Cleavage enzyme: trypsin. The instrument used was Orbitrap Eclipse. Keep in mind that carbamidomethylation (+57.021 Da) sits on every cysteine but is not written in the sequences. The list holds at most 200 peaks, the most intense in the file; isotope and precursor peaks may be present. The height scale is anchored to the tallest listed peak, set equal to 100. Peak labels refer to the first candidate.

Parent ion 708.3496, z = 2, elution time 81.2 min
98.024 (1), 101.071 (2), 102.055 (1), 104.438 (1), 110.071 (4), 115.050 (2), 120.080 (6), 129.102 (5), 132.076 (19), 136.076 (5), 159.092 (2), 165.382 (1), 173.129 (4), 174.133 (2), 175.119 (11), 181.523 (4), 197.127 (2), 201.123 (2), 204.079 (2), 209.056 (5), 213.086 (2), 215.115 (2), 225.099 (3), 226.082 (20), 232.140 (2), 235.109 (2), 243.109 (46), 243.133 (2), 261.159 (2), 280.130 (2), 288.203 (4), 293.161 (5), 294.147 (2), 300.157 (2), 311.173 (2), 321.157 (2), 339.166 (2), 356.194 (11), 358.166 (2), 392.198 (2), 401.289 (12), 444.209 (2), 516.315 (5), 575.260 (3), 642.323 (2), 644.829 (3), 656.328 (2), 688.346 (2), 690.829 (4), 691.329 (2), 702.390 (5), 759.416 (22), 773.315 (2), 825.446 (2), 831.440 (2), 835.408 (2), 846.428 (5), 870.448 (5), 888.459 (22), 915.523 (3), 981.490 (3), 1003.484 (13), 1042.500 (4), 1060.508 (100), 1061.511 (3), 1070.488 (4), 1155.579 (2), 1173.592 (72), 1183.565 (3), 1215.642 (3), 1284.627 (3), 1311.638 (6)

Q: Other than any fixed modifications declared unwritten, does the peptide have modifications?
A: Negative.

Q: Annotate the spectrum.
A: 175.12 y1 +R, 288.20 y2 +L, 401.29 y3 +L, 516.32 y4 +D, 702.39 y5 +W, 759.42 y6 +G, 888.46 y7 +E, 1003.48 y8 +D, 1060.51 y9 +G, 1173.59 y10 +I, 243.11 b2 +NQ, 356.19 b3 +I, 870.45 y7-18, 1042.50 y9-18, 1155.58 y10-18, 1284.63 y11-17, 642.32 y11-18^2, 225.10 b2-18, 226.08 b2-17, 339.17 b3-17, 215.12 a2, 101.07 Imm-Q, 102.06 Imm-E, 159.09 Imm-W, 1061.51 y9 13C

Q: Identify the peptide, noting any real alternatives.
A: NQIGDEGWDLLR [firm]

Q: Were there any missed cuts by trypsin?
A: None were missed.

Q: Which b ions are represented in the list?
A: b2 and b3.

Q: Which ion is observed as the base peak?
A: m/z 1060.508: y9, the last 9 residues (GDEGWDLLR), charge 1+.